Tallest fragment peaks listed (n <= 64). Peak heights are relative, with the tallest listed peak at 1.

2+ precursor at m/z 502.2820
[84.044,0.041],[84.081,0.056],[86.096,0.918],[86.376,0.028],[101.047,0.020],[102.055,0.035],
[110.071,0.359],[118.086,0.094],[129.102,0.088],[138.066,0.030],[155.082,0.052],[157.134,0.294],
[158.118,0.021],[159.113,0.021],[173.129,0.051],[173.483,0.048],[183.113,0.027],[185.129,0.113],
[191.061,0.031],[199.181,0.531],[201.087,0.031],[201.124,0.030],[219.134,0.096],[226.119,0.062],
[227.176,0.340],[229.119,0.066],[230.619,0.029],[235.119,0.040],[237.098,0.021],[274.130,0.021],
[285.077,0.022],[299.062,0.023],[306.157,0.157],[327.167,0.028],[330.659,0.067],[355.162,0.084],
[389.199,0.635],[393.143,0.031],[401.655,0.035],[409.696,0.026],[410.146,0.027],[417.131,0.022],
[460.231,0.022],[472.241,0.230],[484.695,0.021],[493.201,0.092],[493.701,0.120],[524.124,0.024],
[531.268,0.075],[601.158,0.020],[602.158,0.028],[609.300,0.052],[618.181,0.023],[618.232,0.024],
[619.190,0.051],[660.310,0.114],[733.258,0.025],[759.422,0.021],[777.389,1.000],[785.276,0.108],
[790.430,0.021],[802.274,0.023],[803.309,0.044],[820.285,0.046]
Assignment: LLPAHPGAEV
Conf.: probable
PTMs: none
Formula: C46H74N12O13
Mass error: -0.4 ppm
Intensity explained: 70%
Backbone bonds with an ion: 4 of 9
Species: Homo sapiens
Residues the ladder does not order: P3-A4, P6-E9
Peaks accounted for: 84.044: imm E-H2O | 86.096: imm L/I | 102.055: imm E | 110.071: imm H | 118.086: y1 | 155.082: internal-PG | 199.181: a2 | 201.087: internal-AE | 226.119: internal-PGA | 227.176: b2 | 229.119: y2-H2O | 235.119: internal-HP | 306.157: internal-PAH | 355.162: internal-PGAE | 389.199: y8^2 | 460.231: internal-PAHPG | 472.241: y5 | 531.268: internal-PAHPGA | 609.300: y6 | 777.389: y8

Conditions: Organism of origin: Homo sapiens. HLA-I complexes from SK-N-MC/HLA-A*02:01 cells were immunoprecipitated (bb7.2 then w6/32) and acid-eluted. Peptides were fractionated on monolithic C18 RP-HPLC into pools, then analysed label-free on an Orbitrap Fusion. Experimental condition: run type: fraction series; strain: SK-N-MC expressing HLA-A*02:01; material: cells; health: Ewing sarcoma; treatment: interferon gamma; dose: 100 IU/mL; time: 24 h; extract: HLA class I peptides (bb7.2 immunoprecipitation); fraction: 4. Note that the peptides were measured with no protease digestion. Fragment spectra were generated by HCD and measured on Orbitrap Fusion.